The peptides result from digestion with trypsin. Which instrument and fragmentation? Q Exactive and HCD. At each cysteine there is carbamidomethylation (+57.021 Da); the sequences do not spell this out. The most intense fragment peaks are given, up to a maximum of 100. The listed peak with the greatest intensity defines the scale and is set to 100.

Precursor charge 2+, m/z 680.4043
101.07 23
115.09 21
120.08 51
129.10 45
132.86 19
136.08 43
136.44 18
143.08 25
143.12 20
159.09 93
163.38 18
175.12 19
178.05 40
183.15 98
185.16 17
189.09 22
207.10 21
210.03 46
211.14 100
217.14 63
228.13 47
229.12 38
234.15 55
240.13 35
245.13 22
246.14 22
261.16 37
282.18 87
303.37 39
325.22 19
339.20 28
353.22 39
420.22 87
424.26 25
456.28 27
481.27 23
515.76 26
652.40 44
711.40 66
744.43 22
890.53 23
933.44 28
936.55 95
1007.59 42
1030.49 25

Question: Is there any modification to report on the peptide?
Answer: None.

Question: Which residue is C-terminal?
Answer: Valine (V)

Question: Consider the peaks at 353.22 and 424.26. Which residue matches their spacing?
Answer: The two peaks differ by 71.04; this matches alanine (A), residue mass 71.04.

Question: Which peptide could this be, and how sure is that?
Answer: AAPLAPKPGTPLQV
Conf.: very high, 99%

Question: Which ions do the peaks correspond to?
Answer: {"y(2)": 246.14, "y(4)": 456.28, "y(7)": 711.40, "y(9)": 936.55, "y(10)": 1007.59, "b(2)": 143.08, "b(3)": 240.13, "b(4)": 353.22, "b(5)": 424.26, "y(2)-H2O": 228.13, "y(2)-NH3": 229.12, "a(2)": 115.09, "internal-APL": 282.18, "internal-PLQ": 339.20, "internal-PKPGT": 481.27, "imm(Q)": 101.07}

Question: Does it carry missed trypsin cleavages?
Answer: The peptide contains none.

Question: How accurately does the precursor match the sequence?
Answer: Error +1.4 ppm vs. calculated m/z 680.4034.

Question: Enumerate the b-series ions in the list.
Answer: b2, b3, b4 and b5.

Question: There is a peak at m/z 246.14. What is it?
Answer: m/z 246.14 = y(2); the last 2 residues (QV), charge 1+.